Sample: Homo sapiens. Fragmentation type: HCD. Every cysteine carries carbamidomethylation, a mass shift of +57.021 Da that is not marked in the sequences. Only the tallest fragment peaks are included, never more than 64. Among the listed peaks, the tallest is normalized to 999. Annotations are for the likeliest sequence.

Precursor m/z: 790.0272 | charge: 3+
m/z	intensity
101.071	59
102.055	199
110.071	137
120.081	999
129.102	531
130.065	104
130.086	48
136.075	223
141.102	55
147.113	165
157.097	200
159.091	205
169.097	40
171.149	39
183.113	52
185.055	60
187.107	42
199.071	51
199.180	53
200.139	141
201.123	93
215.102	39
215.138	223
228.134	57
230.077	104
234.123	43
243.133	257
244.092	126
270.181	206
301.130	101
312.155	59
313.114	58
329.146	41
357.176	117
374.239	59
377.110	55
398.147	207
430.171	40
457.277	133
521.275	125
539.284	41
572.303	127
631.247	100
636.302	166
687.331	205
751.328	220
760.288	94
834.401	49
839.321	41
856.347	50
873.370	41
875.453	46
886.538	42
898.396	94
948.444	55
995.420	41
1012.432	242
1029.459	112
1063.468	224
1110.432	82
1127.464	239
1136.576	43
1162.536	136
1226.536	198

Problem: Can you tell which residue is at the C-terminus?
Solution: K, lysine.

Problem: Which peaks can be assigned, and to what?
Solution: {"147.113": "y1", "374.239": "y3", "521.275": "y4", "636.302": "y5", "751.328": "y6", "898.396": "y7", "1012.432": "y8", "1127.464": "y9", "1226.536": "y10", "157.097": "b2", "270.181": "b3", "1029.459": "b9", "130.086": "y1-NH3", "457.277": "y4-CH4SO", "572.303": "y5-CH4SO", "687.331": "y6-CH4SO", "834.401": "y7-CH4SO", "948.444": "y8-CH4SO", "995.420": "y8-NH3", "1063.468": "y9-CH4SO", "1110.432": "y9-NH3", "1162.536": "y10-CH4SO", "129.102": "a2", "187.107": "VD-CO internal", "200.139": "NL-CO internal", "215.102": "VD internal", "215.138": "IE-CO internal", "228.134": "NL internal", "230.077": "DN internal", "243.133": "IE internal", "244.092": "NE internal", "301.130": "NW internal", "329.146": "VDN internal", "357.176": "NEI internal", "377.110": "DM(ox)N internal", "430.171": "WNE internal", "102.055": "Imm-E", "120.081": "Imm-F", "159.091": "Imm-W"}

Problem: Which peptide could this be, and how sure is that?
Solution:
1) GVIESNWNEIVDNFDDM(ox)NLK - 99%

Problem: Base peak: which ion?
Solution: The annotation at m/z 120.081 is Imm-F, which stands for the immonium ion of phenylalanine.

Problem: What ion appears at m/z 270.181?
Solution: Ion: b3. m/z: 270.181. Corresponds to the first 3 residues (GVI), charge 1+.